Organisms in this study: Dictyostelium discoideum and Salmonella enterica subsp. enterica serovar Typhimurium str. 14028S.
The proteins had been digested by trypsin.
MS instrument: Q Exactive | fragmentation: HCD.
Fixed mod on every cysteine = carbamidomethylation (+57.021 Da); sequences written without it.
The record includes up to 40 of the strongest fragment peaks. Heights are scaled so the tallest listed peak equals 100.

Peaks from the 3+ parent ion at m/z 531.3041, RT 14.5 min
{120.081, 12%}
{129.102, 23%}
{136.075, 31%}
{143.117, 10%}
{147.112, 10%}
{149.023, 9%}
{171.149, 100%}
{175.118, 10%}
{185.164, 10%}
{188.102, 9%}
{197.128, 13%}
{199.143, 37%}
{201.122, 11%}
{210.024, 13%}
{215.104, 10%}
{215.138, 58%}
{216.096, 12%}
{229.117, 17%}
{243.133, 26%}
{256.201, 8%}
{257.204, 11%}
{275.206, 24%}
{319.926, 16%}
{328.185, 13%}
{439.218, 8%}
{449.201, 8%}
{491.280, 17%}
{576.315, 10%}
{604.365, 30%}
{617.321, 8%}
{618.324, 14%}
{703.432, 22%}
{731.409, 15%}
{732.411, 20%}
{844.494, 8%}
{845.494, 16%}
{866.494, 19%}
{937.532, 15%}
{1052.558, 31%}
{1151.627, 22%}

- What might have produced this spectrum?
  VVEIVN[Deamidated]AYVLTDKK
Assignment confidence: 0.99
Other candidates: none found

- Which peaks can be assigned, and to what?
  129.102 y1-H2O, 136.075 Y immonium, 147.112 y1, 171.149 a2, 197.128 internal LT-H2O, 199.143 b2, 201.122 internal VE-CO, 215.138 internal LT, 229.117 internal VE, 243.133 internal EI, 275.206 y2, 328.185 b3, 449.201 internal VN[Deamidated]AY, 491.280 y4, 576.315 y10^2, 604.365 y5, 703.432 y6, 866.494 y7, 937.532 y8, 1052.558 y9, 1151.627 y10